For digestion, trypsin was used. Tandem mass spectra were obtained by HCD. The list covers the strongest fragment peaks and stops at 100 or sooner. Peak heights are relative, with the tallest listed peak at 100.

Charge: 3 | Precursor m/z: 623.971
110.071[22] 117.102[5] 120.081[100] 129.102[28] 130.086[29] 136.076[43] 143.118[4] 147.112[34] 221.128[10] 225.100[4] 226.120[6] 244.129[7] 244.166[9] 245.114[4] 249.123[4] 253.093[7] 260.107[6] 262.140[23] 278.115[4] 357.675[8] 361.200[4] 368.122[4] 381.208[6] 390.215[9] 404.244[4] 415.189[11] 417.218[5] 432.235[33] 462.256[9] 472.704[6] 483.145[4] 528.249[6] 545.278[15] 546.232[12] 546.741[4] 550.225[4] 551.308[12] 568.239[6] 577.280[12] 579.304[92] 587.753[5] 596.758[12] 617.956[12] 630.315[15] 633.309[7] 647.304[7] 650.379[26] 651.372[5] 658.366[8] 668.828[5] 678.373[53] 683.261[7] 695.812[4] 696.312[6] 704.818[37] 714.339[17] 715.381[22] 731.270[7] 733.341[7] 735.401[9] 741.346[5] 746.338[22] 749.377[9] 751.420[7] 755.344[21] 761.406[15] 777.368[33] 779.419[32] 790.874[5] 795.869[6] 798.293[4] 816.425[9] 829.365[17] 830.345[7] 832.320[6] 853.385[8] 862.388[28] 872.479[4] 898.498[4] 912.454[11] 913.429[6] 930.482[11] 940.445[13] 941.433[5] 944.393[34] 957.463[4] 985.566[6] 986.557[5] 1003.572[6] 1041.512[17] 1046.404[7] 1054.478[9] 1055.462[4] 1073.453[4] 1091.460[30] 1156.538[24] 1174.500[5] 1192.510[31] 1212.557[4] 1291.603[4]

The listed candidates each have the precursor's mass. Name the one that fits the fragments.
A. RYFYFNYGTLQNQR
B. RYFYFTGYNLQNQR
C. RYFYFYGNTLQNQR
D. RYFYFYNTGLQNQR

Chosen: D (RYFYFYNTGLQNQR). The number of matched b and y ions is 8 for A, 6 for B, 8 for C and 11 for D.

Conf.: 0.99
Assigned peaks: 120.081 -> immonium F; 136.076 -> immonium Y; 417.218 -> y3; 528.249 -> y4-NH3; 545.278 -> y4; 630.315 -> b4; 658.366 -> y5; 715.381 -> y6; 749.377 -> a5; 777.368 -> b5; 816.425 -> y7; 912.454 -> y8-H2O; 930.482 -> y8; 940.445 -> b6; 1054.478 -> b7; 1212.557 -> b9